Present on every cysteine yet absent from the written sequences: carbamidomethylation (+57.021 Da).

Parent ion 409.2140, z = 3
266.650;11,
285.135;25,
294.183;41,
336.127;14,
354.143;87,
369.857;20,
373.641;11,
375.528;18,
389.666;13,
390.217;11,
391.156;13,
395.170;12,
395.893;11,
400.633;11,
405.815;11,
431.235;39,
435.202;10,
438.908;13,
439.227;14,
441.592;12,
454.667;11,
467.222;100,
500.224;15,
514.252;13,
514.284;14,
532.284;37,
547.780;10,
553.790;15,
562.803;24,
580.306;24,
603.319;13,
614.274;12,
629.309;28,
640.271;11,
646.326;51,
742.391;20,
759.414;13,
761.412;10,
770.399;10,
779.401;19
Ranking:
1) THDILNTHFK, probability 98%
Modifications: none | Elemental formula: C55H84N16O16 | Error: -4.0 ppm | Backbone bonds with an ion: 7 of 9 | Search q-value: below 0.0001 | Order not shown by the fragments: H2-D3, F9-K10
Fragment ions: y2 = 294.183, y3 = 431.235, y4 = 532.284, y4^2+ = 266.650, y5 = 646.326, y6 = 759.414, y9^2+ = 562.803, b3 = 354.143, b4 = 467.222, b5 = 580.306, y4-H2O = 514.284, y5-NH3 = 629.309, y6-NH3 = 742.391, y9-H2O^2+ = 553.790, b3-H2O = 336.127, a4 = 439.227, internal HF = 285.135, internal NTHF = 500.224

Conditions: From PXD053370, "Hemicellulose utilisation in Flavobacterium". The sample was sourced from Flavobacterium sp. F52. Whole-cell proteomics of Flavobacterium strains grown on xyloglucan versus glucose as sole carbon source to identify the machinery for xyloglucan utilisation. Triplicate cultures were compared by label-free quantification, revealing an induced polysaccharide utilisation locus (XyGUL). The sample: strain: DSM2064 (UW101); material: whole cells; medium: minimal A medium with glucose. The enzyme used for digestion was trypsin. Instrument | Orbitrap Fusion.